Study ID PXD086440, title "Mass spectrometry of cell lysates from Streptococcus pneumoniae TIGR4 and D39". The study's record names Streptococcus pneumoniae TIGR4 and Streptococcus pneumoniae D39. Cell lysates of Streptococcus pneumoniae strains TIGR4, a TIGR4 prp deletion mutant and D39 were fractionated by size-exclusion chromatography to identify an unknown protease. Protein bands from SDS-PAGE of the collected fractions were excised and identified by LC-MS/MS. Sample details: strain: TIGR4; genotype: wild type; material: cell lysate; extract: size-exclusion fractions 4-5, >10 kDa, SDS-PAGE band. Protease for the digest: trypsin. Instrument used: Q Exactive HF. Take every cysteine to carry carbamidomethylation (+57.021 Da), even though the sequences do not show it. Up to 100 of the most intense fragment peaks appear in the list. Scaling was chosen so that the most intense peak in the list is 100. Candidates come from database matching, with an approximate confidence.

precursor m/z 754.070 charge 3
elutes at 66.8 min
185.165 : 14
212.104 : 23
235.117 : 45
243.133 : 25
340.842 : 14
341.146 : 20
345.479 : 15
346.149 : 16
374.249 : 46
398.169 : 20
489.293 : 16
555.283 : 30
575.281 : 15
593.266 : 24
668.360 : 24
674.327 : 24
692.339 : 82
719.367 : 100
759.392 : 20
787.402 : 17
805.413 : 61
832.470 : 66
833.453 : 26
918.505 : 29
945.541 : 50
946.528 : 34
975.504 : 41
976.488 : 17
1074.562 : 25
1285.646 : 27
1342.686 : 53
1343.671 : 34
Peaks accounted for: y3 (374.249), y6 (719.367), y8 (945.541), y9 (1074.562), y12 (1342.686), b2 (235.117), b6 (593.266), b7 (692.339), b8 (805.413), b9 (918.505), b3-H2O (346.149), b7-H2O (674.327), b8-H2O (787.402), int. PN (212.104), int. EL (243.133), int. PNE (341.146), int. PNELIT (668.360)
ID: HPETGAVIIGPNELITEDKAR
Posterior probability: 90%
Molecular formula: C98H162N28O33
Calculated monoisotopic mass: 2259.1859 Da
Matched intensity: 63%
Bonds covered: 9 of 20
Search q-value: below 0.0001
Species: Streptococcus pneumoniae